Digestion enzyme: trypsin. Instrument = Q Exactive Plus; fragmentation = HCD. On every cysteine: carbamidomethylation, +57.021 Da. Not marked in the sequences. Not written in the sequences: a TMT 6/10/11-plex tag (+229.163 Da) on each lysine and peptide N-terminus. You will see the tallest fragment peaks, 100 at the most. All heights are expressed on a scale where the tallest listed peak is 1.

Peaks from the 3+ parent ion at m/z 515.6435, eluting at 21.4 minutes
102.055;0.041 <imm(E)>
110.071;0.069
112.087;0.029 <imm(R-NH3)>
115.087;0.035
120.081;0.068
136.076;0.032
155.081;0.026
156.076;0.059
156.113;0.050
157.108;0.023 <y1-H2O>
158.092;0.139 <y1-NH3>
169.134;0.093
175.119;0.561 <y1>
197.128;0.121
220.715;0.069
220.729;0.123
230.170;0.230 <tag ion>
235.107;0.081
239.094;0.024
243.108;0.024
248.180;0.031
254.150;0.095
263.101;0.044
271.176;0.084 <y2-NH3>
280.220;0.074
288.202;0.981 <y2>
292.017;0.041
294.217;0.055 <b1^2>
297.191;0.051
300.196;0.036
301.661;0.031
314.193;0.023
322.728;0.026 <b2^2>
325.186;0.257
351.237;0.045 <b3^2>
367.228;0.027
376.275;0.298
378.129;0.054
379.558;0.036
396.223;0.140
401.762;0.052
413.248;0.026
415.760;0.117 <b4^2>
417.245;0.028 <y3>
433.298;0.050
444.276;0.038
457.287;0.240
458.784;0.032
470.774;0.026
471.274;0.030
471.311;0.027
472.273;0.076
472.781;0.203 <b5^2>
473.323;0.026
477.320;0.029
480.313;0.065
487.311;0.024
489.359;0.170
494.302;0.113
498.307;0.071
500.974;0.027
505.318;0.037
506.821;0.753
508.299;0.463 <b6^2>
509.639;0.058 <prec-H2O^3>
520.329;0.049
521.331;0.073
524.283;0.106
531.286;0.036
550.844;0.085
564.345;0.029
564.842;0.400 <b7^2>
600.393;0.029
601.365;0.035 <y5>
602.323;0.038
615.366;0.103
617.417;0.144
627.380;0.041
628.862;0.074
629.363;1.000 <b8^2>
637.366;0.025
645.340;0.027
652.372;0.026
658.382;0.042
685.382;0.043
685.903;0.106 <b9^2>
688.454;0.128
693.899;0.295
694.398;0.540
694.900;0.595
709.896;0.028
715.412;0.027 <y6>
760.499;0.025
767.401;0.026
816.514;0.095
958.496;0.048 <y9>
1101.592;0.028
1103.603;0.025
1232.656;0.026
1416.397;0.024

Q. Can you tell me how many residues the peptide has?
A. 10 residues in total.

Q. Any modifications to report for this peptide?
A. None.

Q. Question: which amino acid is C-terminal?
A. Arginine (R).

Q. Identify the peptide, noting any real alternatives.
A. KGGENALELR [99%]

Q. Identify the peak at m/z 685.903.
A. The peak at m/z 685.903 is b9^2: the first 9 residues (KGGENALEL), charge 2+.

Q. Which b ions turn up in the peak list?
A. b1, b2, b3, b4, b5, b6, b7, b8 and b9.

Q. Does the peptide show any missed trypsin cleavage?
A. The peptide has 1, after K1.

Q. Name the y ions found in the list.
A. y1, y2, y3, y5, y6 and y9.